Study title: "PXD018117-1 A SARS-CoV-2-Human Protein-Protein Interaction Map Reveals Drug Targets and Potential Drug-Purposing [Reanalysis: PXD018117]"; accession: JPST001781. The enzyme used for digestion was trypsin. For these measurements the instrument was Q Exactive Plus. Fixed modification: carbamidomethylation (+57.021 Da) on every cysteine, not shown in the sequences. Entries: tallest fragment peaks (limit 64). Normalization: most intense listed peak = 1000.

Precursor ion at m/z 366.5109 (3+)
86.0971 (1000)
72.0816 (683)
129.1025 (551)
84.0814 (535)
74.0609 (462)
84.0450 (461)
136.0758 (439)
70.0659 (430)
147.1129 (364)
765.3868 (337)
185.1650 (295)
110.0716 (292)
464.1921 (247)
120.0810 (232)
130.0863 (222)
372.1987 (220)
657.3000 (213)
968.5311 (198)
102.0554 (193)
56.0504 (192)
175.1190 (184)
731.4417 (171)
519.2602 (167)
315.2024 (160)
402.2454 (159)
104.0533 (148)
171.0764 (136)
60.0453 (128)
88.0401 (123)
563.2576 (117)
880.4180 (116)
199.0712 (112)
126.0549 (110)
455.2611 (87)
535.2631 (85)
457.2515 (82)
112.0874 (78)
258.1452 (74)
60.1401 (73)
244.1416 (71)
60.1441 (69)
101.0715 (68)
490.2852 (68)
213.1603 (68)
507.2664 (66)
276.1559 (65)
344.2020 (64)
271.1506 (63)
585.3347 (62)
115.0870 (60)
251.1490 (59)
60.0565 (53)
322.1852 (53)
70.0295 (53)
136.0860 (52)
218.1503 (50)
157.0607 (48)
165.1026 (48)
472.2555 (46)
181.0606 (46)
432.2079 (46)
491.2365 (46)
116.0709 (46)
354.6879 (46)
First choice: RNTYVCER - firm
Modifications: only the fixed ones; Molecular formula: C44H72N16O15S; Calculated monoisotopic mass: 1096.5084 Da; Mass error: +2.3 ppm; Intensity explained: 30%; Bond coverage: 5 of 7; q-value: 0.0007; Neutral mass: 1096.511 Da
Fragment assignments: 175.1190 y1, 464.1921 y3, 563.2576 y4, 271.1506 b2, 372.1987 b3, 535.2631 b4, 344.2020 a3, 507.2664 a4, 72.0816 imm V, 74.0609 imm T, 84.0450 imm E-H2O, 102.0554 imm E, 112.0874 imm R-NH3, 136.0758 imm Y